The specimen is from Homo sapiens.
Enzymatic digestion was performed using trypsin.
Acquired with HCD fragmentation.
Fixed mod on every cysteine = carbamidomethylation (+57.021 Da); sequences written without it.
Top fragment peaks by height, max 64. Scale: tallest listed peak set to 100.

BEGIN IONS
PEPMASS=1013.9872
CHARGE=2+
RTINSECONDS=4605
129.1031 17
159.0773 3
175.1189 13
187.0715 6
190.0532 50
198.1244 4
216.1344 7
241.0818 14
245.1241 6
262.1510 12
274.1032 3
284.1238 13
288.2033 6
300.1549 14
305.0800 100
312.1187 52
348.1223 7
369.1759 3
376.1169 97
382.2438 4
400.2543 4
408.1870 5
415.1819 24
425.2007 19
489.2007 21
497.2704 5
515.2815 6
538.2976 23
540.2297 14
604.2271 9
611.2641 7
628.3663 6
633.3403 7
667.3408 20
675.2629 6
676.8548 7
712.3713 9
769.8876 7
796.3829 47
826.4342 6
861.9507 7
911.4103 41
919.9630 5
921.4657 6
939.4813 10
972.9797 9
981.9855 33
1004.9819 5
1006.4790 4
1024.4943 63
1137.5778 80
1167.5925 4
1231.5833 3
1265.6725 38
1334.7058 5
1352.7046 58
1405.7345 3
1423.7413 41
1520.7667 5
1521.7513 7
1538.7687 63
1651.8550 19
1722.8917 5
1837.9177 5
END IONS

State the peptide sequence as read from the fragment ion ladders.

The neutral mass is 2025.960 Da for the 2+ precursor at m/z 1013.9872.

y series, C-terminal residue first, counted from water plus a proton (19.018):
y1 175.1189: +156.1011 = R
y2 262.1510: +87.0321 = S
y4 538.2976: +276.1466 = perhaps L/I + Y (order unknown)
y5 667.3408: +129.0432 = E
y6 796.3829: +129.0421 = E
y7 911.4103: +115.0274 = D
y8 1024.4943: +113.0840 = L/I
y9 1137.5778: +113.0835 = L/I
y10 1265.6725: +128.0947 = K
y11 1352.7046: +87.0321 = S
y12 1423.7413: +71.0367 = A
y13 1538.7687: +115.0274 = D
y14 1651.8550: +113.0863 = L/I
y15 1722.8917: +71.0367 = A
y16 1837.9177: +115.0260 = D
Interval from the last y ion to the full peptide (MH+): 189.05 = M(+15.99) with the terminal +42.01

b ladder as read from the N-terminus, with a proton (1.007) as the base:
b1 190.0532: +189.0459 = M(+15.99) with the terminal +42.01
b2 305.0800: +115.0268 = D
b3 376.1169: +71.0369 = A
b4 489.2007: +113.0838 = L/I
b5 604.2271: +115.0264 = D
b6 675.2629: +71.0358 = A
b? 1231.5833: +556.3204 = an unassigned stretch

Together the steps give [Acetyl]-M[Oxidation]DALDASKLLDEE[276.1466]SR, with each open stretch written as its mass. Mass does not tell L from I, so L stands for either.

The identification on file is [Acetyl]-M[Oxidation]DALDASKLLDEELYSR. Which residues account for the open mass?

- LY: calculated 276.147, observed 276.1466
The peptide's calculated mass is 2025.956 Da.

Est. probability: 99%
What each peak is: 159.0773 [AS internal], 175.1189 [y1], 187.0715 [DA internal], 190.0532 [b1], 198.1244 [SK-H2O internal], 216.1344 [SK internal], 241.0818 [b2-CH4SO], 245.1241 [y2-NH3], 262.1510 [y2], 274.1032 [DAS internal], 300.1549 [DAL internal], 305.0800 [b2], 312.1187 [b3-CH4SO], 348.1223 [a3], 376.1169 [b3], 400.2543 [ASKL internal], 408.1870 [y3-NH3], 415.1819 [DALD internal], 425.2007 [b4-CH4SO], 489.2007 [b4], 538.2976 [y4], 540.2297 [b5-CH4SO], 604.2271 [b5], 611.2641 [b6-CH4SO], 633.3403 [y10++], 667.3408 [y5], 675.2629 [b6], 676.8548 [y11++], 712.3713 [y12++], 769.8876 [y13++], 796.3829 [y6], 826.4342 [y14++], 861.9507 [y15++], 911.4103 [y7], 939.4813 [b9-CH4SO], 981.9855 [parent-CH4SO++], 1004.9819 [parent-H2O++], 1006.4790 [y8-H2O], 1024.4943 [y8], 1137.5778 [y9], 1167.5925 [b11-CH4SO], 1231.5833 [b11], 1265.6725 [y10], 1334.7058 [y11-H2O], 1352.7046 [y11], 1405.7345 [y12-H2O], 1423.7413 [y12], 1520.7667 [y13-H2O], 1521.7513 [y13-NH3], 1538.7687 [y13], 1651.8550 [y14], 1722.8917 [y15], 1837.9177 [y16]